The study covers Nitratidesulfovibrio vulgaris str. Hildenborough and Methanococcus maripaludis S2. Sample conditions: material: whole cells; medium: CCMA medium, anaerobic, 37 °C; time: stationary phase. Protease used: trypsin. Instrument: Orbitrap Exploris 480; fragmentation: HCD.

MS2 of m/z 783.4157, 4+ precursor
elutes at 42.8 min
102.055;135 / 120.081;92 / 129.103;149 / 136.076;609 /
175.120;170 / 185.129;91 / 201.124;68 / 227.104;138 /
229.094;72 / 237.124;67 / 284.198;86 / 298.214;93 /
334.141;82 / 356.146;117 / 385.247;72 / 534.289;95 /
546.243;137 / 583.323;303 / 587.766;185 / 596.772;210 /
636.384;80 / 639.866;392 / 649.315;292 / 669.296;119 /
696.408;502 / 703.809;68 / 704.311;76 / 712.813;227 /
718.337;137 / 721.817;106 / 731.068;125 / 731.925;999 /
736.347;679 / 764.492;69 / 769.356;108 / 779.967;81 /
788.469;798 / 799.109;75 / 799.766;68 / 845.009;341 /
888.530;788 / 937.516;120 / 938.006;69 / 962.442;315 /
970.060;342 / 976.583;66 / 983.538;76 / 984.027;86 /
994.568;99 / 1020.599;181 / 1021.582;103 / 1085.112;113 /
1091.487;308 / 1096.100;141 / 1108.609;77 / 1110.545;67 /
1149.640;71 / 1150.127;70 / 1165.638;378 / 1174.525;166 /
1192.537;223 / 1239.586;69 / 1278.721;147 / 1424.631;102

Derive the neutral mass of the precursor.
3129.634 Da, obtained as 4 × (m/z − 1.00728).

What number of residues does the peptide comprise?
Length: 27 residues.

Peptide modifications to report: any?
None to report.

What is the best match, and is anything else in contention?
{"RVFMDSPEETYSLLALIGNTEKYAVKR": "near certain"}

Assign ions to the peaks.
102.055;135 imm(E) / 120.081;92 b2-NH3²⁺ / 129.103;149 ? / 136.076;609 imm(Y) /
175.120;170 y1 / 185.129;91 int. LA / 201.124;68 int. SL / 227.104;138 int. PE /
229.094;72 ? / 237.124;67 ? / 284.198;86 int. LIG / 298.214;93 int. LLA /
334.141;82 ? / 356.146;117 int. PEE / 385.247;72 int. SLLA / 534.289;95 b4 /
546.243;137 b9²⁺ / 583.323;303 y10²⁺ / 587.766;185 b10-H2O²⁺ / 596.772;210 b10²⁺ /
636.384;80 y5 / 639.866;392 y11²⁺ / 649.315;292 b5 / 669.296;119 b11-H2O²⁺ /
696.408;502 y12²⁺ / 703.809;68 ? / 704.311;76 ? / 712.813;227 b12-H2O²⁺ /
718.337;137 b6-H2O / 721.817;106 b12²⁺ / 731.068;125 ? / 731.925;999 y13²⁺ /
736.347;679 b6 / 764.492;69 ? / 769.356;108 b13-H2O²⁺ / 779.967;81 ? /
788.469;798 y14²⁺ / 799.109;75 y21³⁺ / 799.766;68 ? / 845.009;341 y15²⁺ /
888.530;788 y16²⁺ / 937.516;120 ? / 938.006;69 ? / 962.442;315 b8 /
970.060;342 y17²⁺ / 976.583;66 ? / 983.538;76 ? / 984.027;86 ? /
994.568;99 y8 / 1020.599;181 ? / 1021.582;103 ? / 1085.112;113 y19²⁺ /
1091.487;308 b9 / 1096.100;141 ? / 1108.609;77 y9 / 1110.545;67 ? /
1149.640;71 y20²⁺ / 1150.127;70 ? / 1165.638;378 y10 / 1174.525;166 b10-H2O /
1192.537;223 b10 / 1239.586;69 ? / 1278.721;147 y11 / 1424.631;102 b12-H2O